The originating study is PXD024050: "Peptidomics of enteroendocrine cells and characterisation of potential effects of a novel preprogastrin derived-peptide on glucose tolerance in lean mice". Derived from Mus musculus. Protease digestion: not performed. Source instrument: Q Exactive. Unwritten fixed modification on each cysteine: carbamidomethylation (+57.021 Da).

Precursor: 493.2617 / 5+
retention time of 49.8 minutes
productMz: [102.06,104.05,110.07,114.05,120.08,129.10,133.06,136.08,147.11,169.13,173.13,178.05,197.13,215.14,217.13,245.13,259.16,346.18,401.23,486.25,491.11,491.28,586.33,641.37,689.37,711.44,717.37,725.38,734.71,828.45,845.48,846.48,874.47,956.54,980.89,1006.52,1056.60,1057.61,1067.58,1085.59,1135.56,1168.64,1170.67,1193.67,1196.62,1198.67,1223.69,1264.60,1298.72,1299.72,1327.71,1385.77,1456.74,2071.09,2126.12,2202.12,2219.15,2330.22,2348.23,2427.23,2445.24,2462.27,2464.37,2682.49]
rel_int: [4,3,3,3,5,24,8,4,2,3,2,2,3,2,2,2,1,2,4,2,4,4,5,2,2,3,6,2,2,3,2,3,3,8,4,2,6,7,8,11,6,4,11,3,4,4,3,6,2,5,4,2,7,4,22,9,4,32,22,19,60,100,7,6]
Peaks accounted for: Imm-E = 102.06; Imm-M = 104.05; b1 = 114.05; y1 = 133.06; internal-RLM = 401.23; b12³⁺ = 486.25; y11²⁺ = 689.37; b18³⁺ = 734.71; b7 = 828.45; b8 = 956.54; y8 = 1006.52; b9-H2O = 1067.58; b9 = 1085.59; y9 = 1135.56; a10 = 1170.67; b10 = 1198.67; y10 = 1264.60; a11 = 1299.72; b11 = 1327.71; b12 = 1456.74; b17 = 2071.09; b18 = 2202.12; b19 = 2330.22; prec = 2462.27
Assignment: [+42.0106]-AASRRLMKELEEIRKCGMKN (99%)
PTMs: acetylation on the N-terminus; Calculated mass: 2461.2716 Da; Explained intensity: 48%; Backbone bonds with an ion: 10 of 19; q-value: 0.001; Species: Mus musculus; Measured neutral mass: 2461.272 Da; Order taken from the database: A2-M7, I13-G17